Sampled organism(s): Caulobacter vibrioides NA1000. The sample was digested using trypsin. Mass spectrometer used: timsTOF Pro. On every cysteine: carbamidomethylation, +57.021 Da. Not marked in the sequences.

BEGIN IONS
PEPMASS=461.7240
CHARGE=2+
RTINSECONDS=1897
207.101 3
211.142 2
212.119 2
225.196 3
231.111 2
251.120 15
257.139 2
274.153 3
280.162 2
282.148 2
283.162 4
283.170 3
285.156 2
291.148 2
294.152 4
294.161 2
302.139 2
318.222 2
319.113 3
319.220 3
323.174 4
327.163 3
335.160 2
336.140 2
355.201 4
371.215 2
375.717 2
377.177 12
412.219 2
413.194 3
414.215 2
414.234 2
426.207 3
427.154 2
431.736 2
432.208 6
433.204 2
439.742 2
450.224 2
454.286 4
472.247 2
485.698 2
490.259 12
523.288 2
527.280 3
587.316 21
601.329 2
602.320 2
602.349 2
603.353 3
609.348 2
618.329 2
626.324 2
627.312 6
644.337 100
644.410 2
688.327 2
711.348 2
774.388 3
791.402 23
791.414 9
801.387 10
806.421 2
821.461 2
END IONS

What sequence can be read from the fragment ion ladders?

A neutral mass of 921.433 Da follows from the precursor at m/z 461.7240 with charge 2+.

Beginning at water plus a proton (19.018), read the y ions from the C-terminus:
y 377.177: +358.159 = a gap, not read here
y 490.259: +113.082 = L/I
y 587.316: +97.057 = P
y 644.337: +57.021 = G
y 791.402: +147.065 = F
Difference between MH+ and the last y ion: 131.04 = M

That gives MFGPL{358.159}; these steps do not settle the rest. Any L could be I.

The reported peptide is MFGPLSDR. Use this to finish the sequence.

- SDR: calculated 358.160, observed 358.159
The whole peptide comes to 921.438 Da, against 921.433 measured.

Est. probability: 0.99
Fragment assignments:
- 211.142: internal PL
- 251.120: a2
- 285.156: y5-18^2
- 294.161: y5^2
- 336.140: b3
- 377.177: y3
- 472.247: y4-18
- 490.259: y4
- 587.316: y5
- 626.324: y6-18
- 627.312: y6-17
- 644.337: y6
- 774.388: y7-17
- 791.402: y7